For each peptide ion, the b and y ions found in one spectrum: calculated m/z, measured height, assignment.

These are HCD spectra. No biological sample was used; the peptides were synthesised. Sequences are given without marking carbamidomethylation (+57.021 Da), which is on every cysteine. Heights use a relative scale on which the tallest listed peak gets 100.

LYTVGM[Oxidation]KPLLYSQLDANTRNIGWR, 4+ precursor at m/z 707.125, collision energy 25
175.119 / 6 "y1"
277.155 / 39 "b2"
361.198 / 4 "y2"
378.202 / 15 "b3"
477.271 / 2 "b4"
510.283 / 2 "b9++"
544.291 / 25 "y9++"
565.285 / 2 "y14+++"
601.805 / 22 "y10++"
658.347 / 31 "y11++"
673.025 / 5 "y17+++"
715.724 / 6 "y18+++"
722.376 / 22 "y12++"
764.735 / 5 "y19+++"
765.892 / 53 "y13++"
783.743 / 53 "y20+++"
809.423 / 4 "b7"
816.765 / 26 "y21+++"
822.433 / 5 "b22+++"
847.424 / 54 "y14++"
850.448 / 100 "y22+++"
884.460 / 4 "b23+++"
903.966 / 9 "y15++"
904.802 / 12 "y23+++"
905.476 / 24 "b16++"
960.508 / 6 "y16++"
1009.034 / 52 "y17++"
1019.559 / 4 "b9"
1073.082 / 6 "y18++"
1132.643 / 3 "b10"

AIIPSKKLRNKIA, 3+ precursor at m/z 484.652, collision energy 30
185.128 / 24 "b2"
203.139 / 2 "y2"
298.213 / 2 "b3"
426.289 / 6 "b8++"
485.830 / 2 "y8++"
529.346 / 5 "y9++"
577.872 / 100 "y10++"
625.409 / 2 "b11++"
634.414 / 41 "y11++"
690.956 / 2 "y12++"
714.462 / 2 "y6"
842.557 / 3 "y7"
1057.684 / 2 "y9"

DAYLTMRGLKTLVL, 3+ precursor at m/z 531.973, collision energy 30
132.102 / 35 "y1"
187.071 / 48 "b2"
231.170 / 20 "y2"
344.254 / 1 "y3"
350.135 / 31 "b3"
463.219 / 3 "b4"
515.826 / 8 "y9++"
566.350 / 69 "y10++"
573.397 / 3 "y5"
622.892 / 83 "y11++"
682.374 / 4 "b12++"
704.423 / 100 "y12++"
739.942 / 4 "y13++"
1021.514 / 5 "b9"
1149.609 / 2 "b10"

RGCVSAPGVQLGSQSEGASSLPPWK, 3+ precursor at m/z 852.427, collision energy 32
147.113 / 9 "y1"
333.192 / 3 "y2"
393.190 / 7 "b8++"
430.245 / 11 "y3"
442.724 / 5 "b9++"
473.229 / 5 "b4"
506.753 / 6 "b10++"
527.298 / 100 "y4"
560.261 / 6 "b5"
563.295 / 4 "b11++"
591.806 / 4 "b12++"
631.298 / 38 "b6"
635.322 / 3 "b13++"
785.372 / 15 "b8"
807.389 / 4 "b16++"
814.446 / 11 "y7"
835.899 / 3 "b17++"
871.418 / 4 "b18++"
884.441 / 25 "b9"
942.504 / 11 "y9"
1012.499 / 27 "b10"
1063.518 / 3 "b22++"
1071.547 / 8 "y10"
1091.561 / 6 "y22++"
1125.583 / 8 "b11"
1158.579 / 12 "y11"
1182.605 / 8 "b12"
1269.637 / 4 "b13"
1286.638 / 3 "y12"
1373.670 / 3 "y13"
1397.695 / 3 "b14"
1430.691 / 7 "y14"